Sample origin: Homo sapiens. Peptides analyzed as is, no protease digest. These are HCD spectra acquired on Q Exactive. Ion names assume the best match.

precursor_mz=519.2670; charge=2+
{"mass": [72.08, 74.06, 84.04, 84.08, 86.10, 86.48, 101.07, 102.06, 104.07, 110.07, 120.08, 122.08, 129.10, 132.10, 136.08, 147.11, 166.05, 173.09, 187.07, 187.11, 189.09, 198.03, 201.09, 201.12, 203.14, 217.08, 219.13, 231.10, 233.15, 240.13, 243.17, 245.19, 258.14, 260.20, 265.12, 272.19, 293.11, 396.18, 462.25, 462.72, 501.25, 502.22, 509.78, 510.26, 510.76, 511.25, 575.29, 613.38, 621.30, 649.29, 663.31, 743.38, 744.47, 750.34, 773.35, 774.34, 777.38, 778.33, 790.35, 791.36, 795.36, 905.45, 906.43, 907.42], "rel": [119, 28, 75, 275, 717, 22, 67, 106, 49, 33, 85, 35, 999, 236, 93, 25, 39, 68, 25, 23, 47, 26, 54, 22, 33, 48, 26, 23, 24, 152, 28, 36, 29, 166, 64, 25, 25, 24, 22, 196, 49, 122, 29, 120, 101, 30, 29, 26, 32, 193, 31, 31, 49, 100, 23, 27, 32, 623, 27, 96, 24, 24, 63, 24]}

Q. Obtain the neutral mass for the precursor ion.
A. Result 1036.519 Da; calc: (m/z − 1.00728) × 2.

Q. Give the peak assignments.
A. {"imm E-18": 84.04, "imm K-17": 84.08, "imm L/I": 86.10, "imm E": 102.06, "imm F": 120.08, "y1": 132.10, "int. ES-28": 189.09, "int. ES": 217.08, "int. EK-18": 240.13, "y2-17": 243.17, "int. EK": 258.14, "y2": 260.20, "b4": 502.22, "p-18^2": 510.26, "p-17^2": 510.76, "a5": 621.30, "b5": 649.29, "a6": 750.34, "b6": 778.33, "b7": 906.43}

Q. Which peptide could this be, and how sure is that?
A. RESEFEKL (confidence 0.98)